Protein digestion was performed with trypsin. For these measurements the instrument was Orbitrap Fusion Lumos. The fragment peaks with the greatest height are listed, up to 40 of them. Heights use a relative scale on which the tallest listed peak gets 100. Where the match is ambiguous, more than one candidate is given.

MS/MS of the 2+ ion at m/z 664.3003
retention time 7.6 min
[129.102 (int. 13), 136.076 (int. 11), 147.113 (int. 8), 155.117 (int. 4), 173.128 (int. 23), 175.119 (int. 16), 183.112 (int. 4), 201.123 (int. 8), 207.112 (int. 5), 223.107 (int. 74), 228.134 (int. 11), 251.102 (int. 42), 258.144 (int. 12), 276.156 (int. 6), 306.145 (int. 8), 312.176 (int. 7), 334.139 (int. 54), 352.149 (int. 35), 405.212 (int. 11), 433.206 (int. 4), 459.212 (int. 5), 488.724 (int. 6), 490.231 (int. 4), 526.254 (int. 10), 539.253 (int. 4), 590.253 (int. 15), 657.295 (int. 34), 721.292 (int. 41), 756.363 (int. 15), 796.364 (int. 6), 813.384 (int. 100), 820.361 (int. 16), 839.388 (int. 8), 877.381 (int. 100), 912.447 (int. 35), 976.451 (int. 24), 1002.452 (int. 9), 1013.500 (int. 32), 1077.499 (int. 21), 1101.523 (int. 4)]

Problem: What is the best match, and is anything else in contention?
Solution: SYTVGVMMM[+15.9949]HR [0.95]

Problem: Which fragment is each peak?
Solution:
175.12,y1 +R
312.18,y2 +H
459.21,y3 +M[+15.9949]
590.25,y4 +M
721.29,y5 +M
820.36,y6 +V
877.38,y7 +G
976.45,y8 +V
488.72,y8++
1077.50,y9 +T
539.25,y9++
251.10,b2 +SY
352.15,b3 +T
526.25,y4-CH4SO
657.30,y5-CH4SO
756.36,y6-CH4SO
813.38,y7-CH4SO
912.45,y8-CH4SO
1013.50,y9-CH4SO
334.14,b3-H2O
433.21,b4-H2O
490.23,b5-H2O
223.11,a2
173.13,internal TV-CO
183.11,internal TV-H2O
201.12,internal TV
258.14,internal TVG
136.08,Imm-Y